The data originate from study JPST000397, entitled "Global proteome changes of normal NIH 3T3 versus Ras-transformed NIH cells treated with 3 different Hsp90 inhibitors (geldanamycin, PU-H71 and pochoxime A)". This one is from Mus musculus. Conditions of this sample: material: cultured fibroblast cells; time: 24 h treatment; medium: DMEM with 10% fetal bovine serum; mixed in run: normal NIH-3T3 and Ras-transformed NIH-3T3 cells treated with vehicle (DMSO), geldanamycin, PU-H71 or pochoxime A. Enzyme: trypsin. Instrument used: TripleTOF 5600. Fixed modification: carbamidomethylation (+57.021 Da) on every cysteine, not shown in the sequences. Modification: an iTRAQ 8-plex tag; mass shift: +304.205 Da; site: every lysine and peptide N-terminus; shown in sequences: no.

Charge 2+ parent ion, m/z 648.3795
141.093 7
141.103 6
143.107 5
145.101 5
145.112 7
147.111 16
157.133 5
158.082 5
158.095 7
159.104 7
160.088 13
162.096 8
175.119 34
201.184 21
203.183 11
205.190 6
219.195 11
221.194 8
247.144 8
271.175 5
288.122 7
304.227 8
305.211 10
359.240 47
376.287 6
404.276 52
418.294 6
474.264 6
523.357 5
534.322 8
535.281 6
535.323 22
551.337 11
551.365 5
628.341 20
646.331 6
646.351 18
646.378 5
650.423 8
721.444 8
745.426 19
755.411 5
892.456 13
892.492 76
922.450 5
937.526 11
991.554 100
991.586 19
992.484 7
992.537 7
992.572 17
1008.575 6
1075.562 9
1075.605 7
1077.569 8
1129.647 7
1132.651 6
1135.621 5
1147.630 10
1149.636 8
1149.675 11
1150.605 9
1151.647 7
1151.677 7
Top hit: VFVATDAIR
ID confidence: 99%
Competing matches: none
Calculated mass: 1294.7552 Da | Error: -8.3 ppm | Explained intensity: 40% | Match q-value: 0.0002 | Protein match: GDP-fucose protein O-fucosyltransferase 2 (Pofut2, Q8VHI3) | Species: Mus musculus | Measured neutral mass: 1294.744 Da
Assignments: 892.49 is y8, 404.28 is b1, 359.24 is y3, 175.12 is y1, 628.34 is y6-H2O, 745.43 is y7, 646.35 is y6, 937.53 is b6, 305.21 is cleaved tag, 650.42 is b3, 721.44 is b4, 158.10 is y1-NH3, 1008.58 is b7, 376.29 is a1, 474.26 is y4, 271.18 is y2-NH3, 523.36 is a2